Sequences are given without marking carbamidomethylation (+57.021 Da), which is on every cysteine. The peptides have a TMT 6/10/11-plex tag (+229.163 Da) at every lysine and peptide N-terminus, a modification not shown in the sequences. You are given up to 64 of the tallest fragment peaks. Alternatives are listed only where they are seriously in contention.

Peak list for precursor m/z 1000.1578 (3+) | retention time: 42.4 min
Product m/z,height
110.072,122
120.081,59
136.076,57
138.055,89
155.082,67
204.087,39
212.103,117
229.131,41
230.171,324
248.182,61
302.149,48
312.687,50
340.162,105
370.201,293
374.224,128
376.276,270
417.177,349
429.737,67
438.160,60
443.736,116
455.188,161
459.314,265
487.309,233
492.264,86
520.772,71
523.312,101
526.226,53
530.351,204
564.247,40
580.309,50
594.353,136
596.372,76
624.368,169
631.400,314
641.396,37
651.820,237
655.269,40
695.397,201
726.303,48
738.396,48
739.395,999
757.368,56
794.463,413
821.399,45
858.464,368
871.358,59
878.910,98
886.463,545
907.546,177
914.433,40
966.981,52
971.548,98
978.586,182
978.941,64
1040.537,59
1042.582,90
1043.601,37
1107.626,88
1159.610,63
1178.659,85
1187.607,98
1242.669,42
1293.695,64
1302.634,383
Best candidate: GSIHDFPGFDPNQDAEALYTAM[Oxidation]K 0.99
Modified residues: oxidation on M22
Precursor mass error: -2.3 ppm
Explained intensity: 92%
Bonds covered: 20 of 22
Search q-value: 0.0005
Species: Homo sapiens
Measured neutral mass: 2997.452 Da
Residues whose order the peaks leave open: G1-S2, P11-N12
Explained peaks:
immonium H 110.072
immonium F 120.081
immonium Y 136.076
internal PG 155.082
internal PN 212.103
intact tag 230.171
internal FPG 302.149
b4(2+) 312.687
internal PNQ 340.162
b5(2+) 370.201
b2 374.224
y1 376.276
internal DFPG 417.177
y5(2+) 429.737
b6(2+) 443.736
internal DPNQ 455.188
a3 459.314
b3 487.309
b7(2+) 492.264
b8(2+) 520.772
y2 523.312
internal PNQDA 526.226
y3-64 530.351
y3 594.353
a4 596.372
b4 624.368
y4-64 631.400
b10(2+) 651.820
internal PNQDAE 655.269
y4 695.397
b5 739.395
b12(2+) 757.368
y5-64 794.463
b13(2+) 821.399
y5 858.464
b14(2+) 878.910
b6 886.463
y6-64 907.546
b15(2+) 914.433
y6 971.548
y7-64 978.586
b8 1040.537
y7 1042.582
y8-64 1107.626
a9 1159.610
y9-64 1178.659
b9 1187.607
y9 1242.669
y10-64 1293.695
b10 1302.634

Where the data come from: organism=Homo sapiens. The sample: run type: fraction series; material: synovial tissue; mixed groups: rheumatoid arthritis pools and osteoarthritis pools; extract: high pH reversed-phase peptide fraction. The sample was digested using trypsin. The instrument in this experiment was Q Exactive; ions were fragmented by HCD.